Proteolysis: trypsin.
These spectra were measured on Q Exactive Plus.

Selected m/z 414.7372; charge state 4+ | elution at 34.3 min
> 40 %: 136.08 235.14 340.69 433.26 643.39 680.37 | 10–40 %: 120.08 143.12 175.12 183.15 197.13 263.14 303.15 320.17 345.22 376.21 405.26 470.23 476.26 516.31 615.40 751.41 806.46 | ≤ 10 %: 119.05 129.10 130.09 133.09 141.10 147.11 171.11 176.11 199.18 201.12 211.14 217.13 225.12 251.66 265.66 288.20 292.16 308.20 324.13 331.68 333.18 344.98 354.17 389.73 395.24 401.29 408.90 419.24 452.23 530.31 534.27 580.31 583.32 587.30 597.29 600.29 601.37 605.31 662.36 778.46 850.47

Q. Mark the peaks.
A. y1 +K (147.11) | y3 +GE (333.18) | y4 +H (470.23) | y5 +L (583.32) | y5++ (292.16) | y6 +P (680.37) | y6++ (340.69) | y7 +A (751.41) | y7++ (376.21) | y8 +V (850.47) | b2 +YR (320.17) | b3 +L (433.26) | b3++ (217.13) | b4 +P (530.31) | b4++ (265.66) | b5 +L (643.39) | b6 +Y (806.46) | y1-H2O (129.10) | y1-NH3 (130.09) | y4-H2O (452.23) | y6-H2O (662.36) | y6-H2O++ (331.68) | b2-NH3 (303.15) | a3 (405.26) | a5 (615.40) | a6 (778.46) | internal VA-CO (143.12) | internal VA (171.11) | internal LP-CO (183.15) | internal LP (211.14) | internal YV-CO (235.14) | internal YV (263.14) | internal HGE (324.13) | internal APLH (419.24) | internal PLHGE (534.27) | immonium Y (136.08)

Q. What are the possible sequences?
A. YRLPLYVAPLHGEK
Estimated probability: 99%
Lower-ranked matches: none close

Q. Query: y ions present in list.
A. y1, y3, y4, y5, y6, y7 and y8.

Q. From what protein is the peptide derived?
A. Tripeptidyl-peptidase 2 (NEZAVI_LOCUS9684, A0A9P0HEE7), residues 1029 to 1042.